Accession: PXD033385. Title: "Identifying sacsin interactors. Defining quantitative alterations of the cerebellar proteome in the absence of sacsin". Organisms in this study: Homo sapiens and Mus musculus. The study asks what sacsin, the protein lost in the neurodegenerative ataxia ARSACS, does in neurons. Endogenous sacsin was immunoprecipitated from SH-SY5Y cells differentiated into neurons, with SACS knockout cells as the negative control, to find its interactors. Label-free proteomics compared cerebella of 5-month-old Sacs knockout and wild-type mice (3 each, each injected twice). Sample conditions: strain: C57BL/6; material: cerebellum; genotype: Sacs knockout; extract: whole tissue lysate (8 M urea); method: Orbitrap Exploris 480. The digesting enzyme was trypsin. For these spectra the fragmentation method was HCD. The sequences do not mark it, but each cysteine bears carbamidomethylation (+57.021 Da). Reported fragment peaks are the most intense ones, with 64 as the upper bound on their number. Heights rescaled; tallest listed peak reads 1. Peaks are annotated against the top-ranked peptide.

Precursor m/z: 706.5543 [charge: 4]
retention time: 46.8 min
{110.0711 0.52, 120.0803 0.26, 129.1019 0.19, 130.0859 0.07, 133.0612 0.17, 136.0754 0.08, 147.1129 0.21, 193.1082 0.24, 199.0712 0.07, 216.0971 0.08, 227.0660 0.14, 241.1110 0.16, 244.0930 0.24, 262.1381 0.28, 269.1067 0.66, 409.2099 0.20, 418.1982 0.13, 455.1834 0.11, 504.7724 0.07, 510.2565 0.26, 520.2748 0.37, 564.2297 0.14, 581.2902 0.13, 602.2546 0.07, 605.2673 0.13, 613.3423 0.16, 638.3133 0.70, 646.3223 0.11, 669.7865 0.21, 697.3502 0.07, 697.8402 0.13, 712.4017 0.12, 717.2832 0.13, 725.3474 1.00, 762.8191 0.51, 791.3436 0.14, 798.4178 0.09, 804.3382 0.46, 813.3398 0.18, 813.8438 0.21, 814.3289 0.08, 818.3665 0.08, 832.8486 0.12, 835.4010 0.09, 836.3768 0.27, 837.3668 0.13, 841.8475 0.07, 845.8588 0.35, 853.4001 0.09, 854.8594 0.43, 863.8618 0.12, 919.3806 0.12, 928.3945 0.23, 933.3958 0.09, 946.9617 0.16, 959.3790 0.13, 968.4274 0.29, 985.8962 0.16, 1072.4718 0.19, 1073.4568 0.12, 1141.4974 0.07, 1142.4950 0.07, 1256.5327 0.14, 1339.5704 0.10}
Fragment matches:
147.1129: y1
262.1381: y2
409.2099: y3
510.2565: y4
581.2902: y5
638.3133: y6
725.3474: y7
853.4001: y8
968.4274: y9
269.1067: b2
455.1834: b3
602.2546: b4
717.2832: b5
959.3790: b7
1072.4718: b8
605.2673: b9(2+)
669.7865: b10(2+)
762.8191: b12(2+)
813.3398: b13(2+)
863.8618: b14(2+)
928.3945: b15(2+)
985.8962: b16(2+)
129.1019: y1-H2O
130.0859: y1-NH3
835.4010: y8-H2O
836.3768: y8-NH3
418.1982: y8-H2O(2+)
804.3382: b13-H2O(2+)
854.8594: b14-H2O(2+)
919.3806: b15-H2O(2+)
241.1110: a2
216.0971: int QS
244.0930: int DQ
110.0711: imm. H
120.0803: imm. F
813.8438: b13(2+) M+1
Matches:
* HMWFDNQIHEADTTEDQSGATFDK (99%)
Theoretical neutral mass: 2822.1878 Da
Precursor mass error: +0.1 ppm
Explained intensity: 71%
Bonds covered: 20 of 23
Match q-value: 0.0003
Neutral mass: 2822.188 Da